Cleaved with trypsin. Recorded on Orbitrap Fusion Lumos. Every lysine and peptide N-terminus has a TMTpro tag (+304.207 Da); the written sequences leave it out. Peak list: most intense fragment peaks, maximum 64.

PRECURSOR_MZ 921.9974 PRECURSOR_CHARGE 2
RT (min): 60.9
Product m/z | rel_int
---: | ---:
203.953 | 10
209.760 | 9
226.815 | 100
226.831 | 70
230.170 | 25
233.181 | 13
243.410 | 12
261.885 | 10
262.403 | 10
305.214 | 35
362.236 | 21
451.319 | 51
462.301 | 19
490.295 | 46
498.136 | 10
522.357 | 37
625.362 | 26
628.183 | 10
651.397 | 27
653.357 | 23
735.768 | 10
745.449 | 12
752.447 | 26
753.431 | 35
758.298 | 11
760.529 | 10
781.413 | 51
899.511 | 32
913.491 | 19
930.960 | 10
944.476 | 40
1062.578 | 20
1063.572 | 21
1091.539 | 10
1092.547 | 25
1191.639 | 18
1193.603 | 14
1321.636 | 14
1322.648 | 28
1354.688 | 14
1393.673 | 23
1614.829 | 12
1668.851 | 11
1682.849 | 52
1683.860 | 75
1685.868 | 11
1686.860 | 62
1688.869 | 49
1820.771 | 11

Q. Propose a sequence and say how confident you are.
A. GQYQYFTEAK (99%)

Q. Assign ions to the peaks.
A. 781.413 = b4 | 451.319 = y1 | 490.295 = b2 | 944.476 = b5 | 522.357 = y2 | 305.214 = whole tag | 899.511 = y5 | 651.397 = y3 | 752.447 = y4 | 625.362 = a3 | 653.357 = b3 | 362.236 = b1 | 1062.578 = y6 | 913.491 = prec-NH3++ | 462.301 = a2 | 1321.636 = b8 | 1091.539 = b6

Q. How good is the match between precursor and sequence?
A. The computed m/z is 921.9977; the error is therefore -0.4 ppm.